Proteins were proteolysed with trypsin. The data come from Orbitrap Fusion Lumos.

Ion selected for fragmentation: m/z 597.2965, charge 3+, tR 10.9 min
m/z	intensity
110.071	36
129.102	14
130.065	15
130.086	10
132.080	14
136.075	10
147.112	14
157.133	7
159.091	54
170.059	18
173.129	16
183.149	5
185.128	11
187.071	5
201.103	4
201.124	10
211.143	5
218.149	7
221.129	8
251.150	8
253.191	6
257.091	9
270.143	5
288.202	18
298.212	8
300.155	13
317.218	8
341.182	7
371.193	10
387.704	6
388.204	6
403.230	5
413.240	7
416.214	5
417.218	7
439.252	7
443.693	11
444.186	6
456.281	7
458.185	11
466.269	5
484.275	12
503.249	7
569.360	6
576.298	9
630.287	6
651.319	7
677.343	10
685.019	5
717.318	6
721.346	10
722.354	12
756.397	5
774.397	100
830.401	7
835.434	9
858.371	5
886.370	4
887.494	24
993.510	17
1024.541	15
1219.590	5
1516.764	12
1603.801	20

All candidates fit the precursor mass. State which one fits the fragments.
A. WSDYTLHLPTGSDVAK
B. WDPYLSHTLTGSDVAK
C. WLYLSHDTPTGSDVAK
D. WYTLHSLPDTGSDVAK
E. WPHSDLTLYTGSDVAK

Choice A (WSDYTLHLPTGSDVAK).

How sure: 0.99
Peak annotations: y1 (147.112), y2 (218.149), y3 (317.218), y6 (576.298), y7 (677.343), y8 (774.397), y8++ (387.704), y9 (887.494), y10 (1024.541), y14 (1516.764), y15 (1603.801), y1-H2O (129.102), y1-NH3 (130.086), y2-NH3 (201.124), y8-H2O (756.397), LP-CO internal (183.149), LP internal (211.143), LH internal (251.150), PTGSD internal (458.185), H immonium (110.071), Y immonium (136.075), W immonium (159.091)